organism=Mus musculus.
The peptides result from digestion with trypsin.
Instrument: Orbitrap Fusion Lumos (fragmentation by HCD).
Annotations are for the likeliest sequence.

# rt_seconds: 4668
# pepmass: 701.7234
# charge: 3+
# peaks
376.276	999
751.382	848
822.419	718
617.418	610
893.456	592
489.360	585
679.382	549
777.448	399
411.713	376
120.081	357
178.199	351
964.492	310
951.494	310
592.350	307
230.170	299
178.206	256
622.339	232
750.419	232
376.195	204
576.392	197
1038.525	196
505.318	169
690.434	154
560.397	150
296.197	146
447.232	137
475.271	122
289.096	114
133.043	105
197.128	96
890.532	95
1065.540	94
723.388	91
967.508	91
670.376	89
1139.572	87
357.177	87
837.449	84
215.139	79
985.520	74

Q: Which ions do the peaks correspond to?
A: y1 +K[+229.1629] 376.276, y2 +L 489.360, y3 +A 560.397, y4 +G 617.418, y5 +C[+57.0215] 777.448, y6 +I 890.532, b2 +IT 215.139, b6 670.376, b9 +VDT 985.520, b2-H2O 197.128, b3-H2O 296.197, b9-H2O 967.508, internal C[+57.0215]GA 289.096, internal VQE 357.177, immonium C(cam) 133.043, whole tag 230.170

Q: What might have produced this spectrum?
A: ITVVQEVDTVEIC[+57.0215]GALK[+229.1629]
Estimated confidence: 99%

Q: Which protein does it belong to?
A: Glycerol-3-phosphate dehydrogenase [NAD(+)], cytoplasmic (Gpd1, P13707), residues 188 to 204.

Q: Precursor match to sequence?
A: theoretical_mz=701.7238; error=-0.6 ppm.